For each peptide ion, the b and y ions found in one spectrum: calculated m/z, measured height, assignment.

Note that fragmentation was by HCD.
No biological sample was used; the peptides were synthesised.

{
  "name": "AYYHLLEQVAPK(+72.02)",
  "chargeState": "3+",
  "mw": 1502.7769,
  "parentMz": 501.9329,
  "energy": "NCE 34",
  "mz_array": [110.071,235.108,535.230,553.814,635.346,648.314,716.877,743.393,761.398,856.477,969.562,1106.620],
  "intensity_array": [56,26,48,73,30,69,11,51,51,65,100,11],
  "annotation": ["y1^2+","b2","b4","y9^2+","y10^2+","b5","y11^2+","y6","b6","y7","y8","y9"]
}

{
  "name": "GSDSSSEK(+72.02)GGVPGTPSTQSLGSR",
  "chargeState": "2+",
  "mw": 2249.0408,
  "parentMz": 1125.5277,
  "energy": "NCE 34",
  "mz_array": [175.119,319.172,347.120,932.480,1187.601,1286.670,1343.691,1400.713],
  "intensity_array": [5,4,4,18,100,4,6,11],
  "annotation": ["y1","y3","b4","y9","y12","y13","y14","y15"]
}

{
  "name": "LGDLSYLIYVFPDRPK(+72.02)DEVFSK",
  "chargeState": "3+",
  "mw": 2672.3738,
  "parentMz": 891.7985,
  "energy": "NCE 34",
  "mz_array": [147.113,171.113,234.145,286.140,381.213,399.224,480.282,486.256,609.324,649.319,695.354,768.888,818.422,899.954,956.496,1013.038,1021.520,1094.570,1138.086,1177.621,1389.701,1536.769,1635.838,1798.901],
  "intensity_array": [32,16,43,100,33,9,9,5,11,11,13,23,18,43,32,19,6,16,17,14,45,23,7,10],
  "annotation": ["y1","b2","y2","b3","y3","b4","y4","b5","y5","b6","y11^2+","y12^2+","y13^2+","y14^2+","y15^2+","y16^2+","y8","y17^2+","y18^2+","y9","y11","y12","y13","y14"]
}

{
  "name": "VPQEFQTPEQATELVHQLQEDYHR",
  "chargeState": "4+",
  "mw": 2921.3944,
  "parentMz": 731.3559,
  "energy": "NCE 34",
  "mz_array": [175.119,197.128,312.178,325.187,409.195,454.230,475.241,544.760,590.268,601.298,613.289,662.823,698.340,719.311,719.365,729.357,783.887,830.404,834.410,847.369,869.929,933.958,960.453,981.981,998.480,1047.006,1056.500,1088.512,1225.571,1324.639,1437.723],
  "intensity_array": [100,17,16,6,7,27,43,6,15,25,58,20,15,21,13,53,11,57,43,42,44,23,49,6,16,27,23,50,70,18,5],
  "annotation": ["y1","b2","y2","b3","y9^3+","b4","y3","y8^2+","y4","b5","y9^2+","y10^2+","y17^3+","y5","y11^2+","b6","y12^2+","b7","y13^2+","y6","y14^2+","y15^2+","y7","b17^2+","y16^2+","y17^2+","b9","y8","y9","y10","y11"]
}

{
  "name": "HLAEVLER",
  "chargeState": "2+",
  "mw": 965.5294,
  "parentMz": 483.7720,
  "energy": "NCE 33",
  "mz_array": [175.119,226.119,251.150,304.162,322.187,417.246,451.230,516.314,550.298,645.357,716.394,792.425,829.478],
  "intensity_array": [28,1,45,1,2,4,4,12,3,12,100,1,56],
  "annotation": ["y1","b4^2+","b2","y2","b3","y3","b4","y4","b5","y5","y6","b7","y7"]
}

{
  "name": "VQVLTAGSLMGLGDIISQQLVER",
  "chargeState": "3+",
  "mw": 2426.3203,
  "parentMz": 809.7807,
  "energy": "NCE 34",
  "mz_array": [175.119,228.134,304.162,327.203,403.230,430.235,440.287,516.314,541.334,543.319,612.372,644.373,669.393,756.425,772.431,859.463,869.509,972.547,1000.550,1057.571,1085.631,1170.655,1200.658,1257.680,1342.703,1370.764,1427.785,1558.826],
  "intensity_array": [25,56,20,29,21,3,5,14,4,1,5,20,4,8,19,100,6,82,5,6,19,2,17,49,4,6,20,7],
  "annotation": ["y1","b2","y2","b3","y3","y7^2+","b4","y4","b5","y9^2+","b6","y5","b7","b8","y6","y7","b9","y8","b10","b11","y9","b12","y10","y11","b14","y12","y13","y14"]
}

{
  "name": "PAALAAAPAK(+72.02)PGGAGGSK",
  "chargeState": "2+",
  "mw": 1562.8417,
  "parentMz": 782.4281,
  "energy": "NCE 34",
  "mz_array": [147.113,169.097,240.134,348.188,353.218,424.255,476.246,495.293,499.767,533.268,566.330,630.321,830.437,901.474,998.527,1069.564,1140.601,1211.638,1324.722,1395.759],
  "intensity_array": [9,26,70,5,29,25,5,28,3,6,11,100,12,4,78,26,19,16,6,3],
  "annotation": ["y1","b2","b3","y4","b4","b5","y6","b6","y11^2+","y7","b7","y8","y9","y10","y11","y12","y13","y14","y15","y16"]
}

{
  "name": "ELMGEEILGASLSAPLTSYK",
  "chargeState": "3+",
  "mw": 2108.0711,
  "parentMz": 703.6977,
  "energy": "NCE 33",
  "mz_array": [147.113,199.108,243.134,310.176,354.700,397.208,498.256,560.238,611.340,689.281,708.393,779.430,802.365,866.462,915.449,972.471,979.546,1043.508,1066.578,1130.540,1137.615,1194.636,1307.721],
  "intensity_array": [13,3,24,8,17,16,18,14,5,14,98,36,26,100,12,10,24,6,20,4,6,18,6],
  "annotation": ["y1","y3^2+","b2","y2","y6^2+","y3","y4","b5","y5","b6","y6","y7","b7","y8","b8","b9","y9","b10","y10","b11","y11","y12","y13"]
}